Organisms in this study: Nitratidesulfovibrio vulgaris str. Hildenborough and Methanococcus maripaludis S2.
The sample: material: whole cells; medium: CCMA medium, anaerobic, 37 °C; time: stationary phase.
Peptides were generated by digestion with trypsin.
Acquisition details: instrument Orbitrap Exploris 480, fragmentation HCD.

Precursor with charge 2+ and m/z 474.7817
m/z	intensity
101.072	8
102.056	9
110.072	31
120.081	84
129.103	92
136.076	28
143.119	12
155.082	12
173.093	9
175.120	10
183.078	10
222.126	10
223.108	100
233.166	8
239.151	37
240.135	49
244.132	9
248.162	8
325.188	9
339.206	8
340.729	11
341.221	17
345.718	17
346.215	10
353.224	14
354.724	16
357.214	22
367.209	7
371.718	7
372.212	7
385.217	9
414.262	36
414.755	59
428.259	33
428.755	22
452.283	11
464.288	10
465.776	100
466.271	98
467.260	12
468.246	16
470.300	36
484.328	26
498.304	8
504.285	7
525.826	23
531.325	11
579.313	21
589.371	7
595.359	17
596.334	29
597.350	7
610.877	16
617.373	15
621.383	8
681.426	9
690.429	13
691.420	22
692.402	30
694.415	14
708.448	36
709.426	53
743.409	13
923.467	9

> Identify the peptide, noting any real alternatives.
QKIDKIFG [99%]

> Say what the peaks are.
a1 (101.07) | F immonium (120.08) | y2 (223.11) | b2-H2O (239.15) | b2-NH3 (240.14) | b3-NH3 (353.22) | b6-H2O++ (354.72) | internal-KID (357.21) | b7-H2O++ (428.26) | b7-NH3++ (428.76) | y4 (464.29) | p-H2O++ (465.78) | p-NH3++ (466.27) | b4-H2O (467.26) | b4-NH3 (468.25) | internal-IDKI (470.30) | internal-DKIF (504.29) | y5 (579.31) | b5-H2O (595.36) | b5-NH3 (596.33) | y6 (692.40) | b6-H2O (708.45) | b6-NH3 (709.43)